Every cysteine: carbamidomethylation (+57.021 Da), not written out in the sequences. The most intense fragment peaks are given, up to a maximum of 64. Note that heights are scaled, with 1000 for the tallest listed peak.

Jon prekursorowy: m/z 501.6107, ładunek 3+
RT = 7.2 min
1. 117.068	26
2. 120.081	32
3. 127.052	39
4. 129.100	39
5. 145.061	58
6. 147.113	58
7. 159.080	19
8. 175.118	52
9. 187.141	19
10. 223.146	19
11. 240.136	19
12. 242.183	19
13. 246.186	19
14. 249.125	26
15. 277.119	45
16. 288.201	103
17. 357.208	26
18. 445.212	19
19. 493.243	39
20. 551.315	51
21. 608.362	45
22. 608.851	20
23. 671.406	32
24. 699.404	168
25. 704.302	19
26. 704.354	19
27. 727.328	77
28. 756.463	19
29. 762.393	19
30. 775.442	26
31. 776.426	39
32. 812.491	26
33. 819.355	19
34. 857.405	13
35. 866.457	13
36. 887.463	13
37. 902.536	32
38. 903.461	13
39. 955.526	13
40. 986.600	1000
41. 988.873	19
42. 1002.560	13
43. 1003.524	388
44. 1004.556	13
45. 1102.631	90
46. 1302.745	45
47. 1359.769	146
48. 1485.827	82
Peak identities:
m/z 127.05: b2-H2O
m/z 145.06: b2
m/z 147.11: y1
m/z 357.21: y3-H2O
m/z 551.32: y10^2+
m/z 775.44: y7
m/z 1002.56: y9
Call: GSGSIVVQGSKQEVK [90%]
Mods: none; Error: +0.2 ppm; Matched intensity: 9%; Precursor neutral mass: 1501.810 Da; Residues whose order the peaks leave open: G1-S2, G3-I5, V7-Q8, G9-V14

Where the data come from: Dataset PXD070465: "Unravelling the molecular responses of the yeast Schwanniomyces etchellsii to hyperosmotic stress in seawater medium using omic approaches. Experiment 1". The sample: organism: Schwanniomyces etchellsii; strain: CECT 11406; material: yeast cells. The proteins were cleaved with trypsin. Mass spectrometer used: TripleTOF 6600+.